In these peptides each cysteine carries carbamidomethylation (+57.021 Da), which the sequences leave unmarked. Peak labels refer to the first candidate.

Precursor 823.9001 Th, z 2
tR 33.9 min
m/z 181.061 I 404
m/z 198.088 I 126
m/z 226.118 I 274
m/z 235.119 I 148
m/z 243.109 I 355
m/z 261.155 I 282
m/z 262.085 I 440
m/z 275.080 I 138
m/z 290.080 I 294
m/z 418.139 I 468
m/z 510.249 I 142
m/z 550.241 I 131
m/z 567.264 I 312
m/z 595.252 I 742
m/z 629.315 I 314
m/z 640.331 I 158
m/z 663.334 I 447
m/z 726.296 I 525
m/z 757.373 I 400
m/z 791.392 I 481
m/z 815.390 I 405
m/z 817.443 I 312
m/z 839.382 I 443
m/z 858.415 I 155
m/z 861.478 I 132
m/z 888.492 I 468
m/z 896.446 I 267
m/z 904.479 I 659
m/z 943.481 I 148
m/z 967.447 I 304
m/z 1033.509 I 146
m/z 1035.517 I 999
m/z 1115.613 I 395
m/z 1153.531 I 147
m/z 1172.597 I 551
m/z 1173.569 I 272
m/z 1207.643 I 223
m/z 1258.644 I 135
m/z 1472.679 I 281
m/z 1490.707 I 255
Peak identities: {"b3": 243.109, "int(HMIQ)": 510.249, "a7": 567.264, "b7": 595.252, "y4-NH3": 663.334, "b8": 726.296, "y5-NH3": 791.392, "p-NH3 2+": 815.390, "b9": 839.382, "y6-NH3": 904.479, "b10": 967.447, "y7-NH3": 1035.517, "b11": 1153.531, "y8-NH3": 1172.597, "b13": 1472.679}
Putative IDs:
1. GGQSGAHMIQWYRR: 99%
Elemental formula: C71H107N25O19S
Theoretical neutral mass: 1645.7896 Da
Mass error: -2.4 ppm
Explained intensity: 51%
Cleavages seen: 7 of 13
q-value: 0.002
Protein match: Uncharacterized protein (LMXM_31_3010, E9B384)
Position in protein: 665-678
Observed mass: 1645.786 Da
Stretches of unproven order: G1-Q3, S4-H7, Y12-R13

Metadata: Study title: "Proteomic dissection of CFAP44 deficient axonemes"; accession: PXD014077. Biological source: Leishmania mexicana MHOM/GT/2001/U1103. The sample: strain: MHOM/GT/2001/U1103 Cas9 T7; material: flagellar skeletons (axonemes) of promastigotes; genotype: parental (Cas9 T7); extract: detergent- and salt-insoluble flagellar skeleton fraction. The protease here was trypsin. MS instrument: Q Exactive | fragmentation: HCD.